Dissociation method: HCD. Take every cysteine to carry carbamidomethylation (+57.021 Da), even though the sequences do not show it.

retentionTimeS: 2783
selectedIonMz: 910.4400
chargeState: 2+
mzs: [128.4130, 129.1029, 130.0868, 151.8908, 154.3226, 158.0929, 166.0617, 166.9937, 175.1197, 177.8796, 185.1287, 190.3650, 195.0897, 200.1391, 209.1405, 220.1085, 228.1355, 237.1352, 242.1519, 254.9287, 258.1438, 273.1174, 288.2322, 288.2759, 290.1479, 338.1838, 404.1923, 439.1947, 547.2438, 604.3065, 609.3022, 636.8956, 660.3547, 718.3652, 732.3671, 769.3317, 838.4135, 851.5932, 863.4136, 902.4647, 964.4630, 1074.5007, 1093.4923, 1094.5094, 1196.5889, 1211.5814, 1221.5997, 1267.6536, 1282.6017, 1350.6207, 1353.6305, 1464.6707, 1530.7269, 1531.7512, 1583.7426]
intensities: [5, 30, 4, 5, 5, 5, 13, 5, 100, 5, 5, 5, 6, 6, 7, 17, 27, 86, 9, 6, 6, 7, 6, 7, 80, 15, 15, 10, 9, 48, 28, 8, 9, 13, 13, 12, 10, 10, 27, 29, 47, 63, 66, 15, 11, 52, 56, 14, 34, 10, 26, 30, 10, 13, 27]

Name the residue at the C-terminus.
It is arginine (R).

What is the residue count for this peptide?
16 residues.

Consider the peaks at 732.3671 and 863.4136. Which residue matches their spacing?
Measured gap 131.0465 versus residue mass 131.0405: a match to methionine (M).

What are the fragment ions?
175.1197 (y1 +R) | 290.1479 (y2 +D) | 404.1923 (y3 +N) | 604.3065 (y5 +SL) | 732.3671 (y6 +Q) | 863.4136 (y7 +M) | 964.4630 (y8 +T) | 1093.4923 (y9 +E) | 547.2438 (y9++) | 1221.5997 (y10 +K) | 1350.6207 (y11 +E) | 1464.6707 (y12 +N) | 228.1355 (b3 +GGI) | 1530.7269 (b14) | 158.0929 (y1-NH3) | 273.1174 (y2-NH3) | 338.1838 (b4-H2O) | 838.4135 (b8-H2O) | 200.1391 (a3) | 242.1519 (int. IQ) | 258.1438 (int. EK)

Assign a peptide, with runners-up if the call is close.
GGIQNEKETMQSLNDR
ID confidence: very high

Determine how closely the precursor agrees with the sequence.
The theoretical value, m/z 910.4338, yields a relative error of +6.8 ppm.

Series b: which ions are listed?
b3 and b14.

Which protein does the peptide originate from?
Keratin, type I cytoskeletal 18 (KRT18, P05783), residues 75 to 90.

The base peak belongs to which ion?
Ion y1 is the peak at m/z 175.1197: the last residue (R), charge 1+.